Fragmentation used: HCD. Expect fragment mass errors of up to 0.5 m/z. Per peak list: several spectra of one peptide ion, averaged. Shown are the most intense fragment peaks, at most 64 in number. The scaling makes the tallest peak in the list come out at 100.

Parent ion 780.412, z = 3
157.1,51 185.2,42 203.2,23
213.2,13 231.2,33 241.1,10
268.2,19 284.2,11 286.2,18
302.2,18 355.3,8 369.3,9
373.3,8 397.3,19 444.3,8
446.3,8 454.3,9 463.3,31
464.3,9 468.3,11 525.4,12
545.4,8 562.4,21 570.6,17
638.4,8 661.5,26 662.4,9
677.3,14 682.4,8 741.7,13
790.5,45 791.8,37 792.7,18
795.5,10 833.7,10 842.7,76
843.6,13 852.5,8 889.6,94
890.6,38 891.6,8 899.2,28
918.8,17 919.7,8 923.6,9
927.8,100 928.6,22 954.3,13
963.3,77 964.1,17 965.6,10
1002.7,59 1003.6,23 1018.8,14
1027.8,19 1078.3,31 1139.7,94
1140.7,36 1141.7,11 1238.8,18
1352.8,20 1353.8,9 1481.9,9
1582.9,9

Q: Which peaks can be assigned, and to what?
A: 157.1 is a2 or y1-18, 185.2 is b2, 268.2 is b3-18, 286.2 is b3, 302.2 is y3-17, 397.3 is b4-18, 446.3 is y5-17, 463.3 is y5, 464.3 is y5 13C, 468.3 is b5-18, 525.4 is b6-18, 545.4 is y6-17, 562.4 is y6, 570.6 is y11^2, 638.4 is b7-18, 661.5 is y7, 662.4 is y7 13C, 677.3 is y13^2, 741.7 is y14^2, 790.5 is y8, 791.8 is y15^2, 833.7 is y16-18^2, 842.7 is y16^2, 889.6 is y9, 890.6 is y9 13C, 899.2 is y17^2, 918.8 is y18-18^2, 927.8 is y18^2, 963.3 is y19^2, 1002.7 is y10, 1003.6 is y10 13C, 1018.8 is y20-18^2, 1027.8 is y20^2, 1078.3 is y21^2, 1139.7 is y11, 1140.7 is y11 13C, 1238.8 is y12, 1352.8 is y13, 1353.8 is y13 13C, 1481.9 is y14, 1582.9 is y15

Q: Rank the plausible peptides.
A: ALTEAGLTTENVHIVEVVGSGSR
Estimated probability: 99%

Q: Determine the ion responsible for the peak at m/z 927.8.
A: The peak at m/z 927.8 belongs to y18^2, i.e. the last 18 residues (GLTTENVHIVEVVGSGSR), charge 2+.

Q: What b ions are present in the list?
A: b2 and b3.

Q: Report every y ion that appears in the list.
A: y5, y6, y7, y8, y9, y10, y11, y12, y13, y14, y15, y16, y17, y18, y19, y20 and y21.

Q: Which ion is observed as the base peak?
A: The ion y18^2 gives the peak at m/z 927.8; it corresponds to the last 18 residues (GLTTENVHIVEVVGSGSR), charge 2+.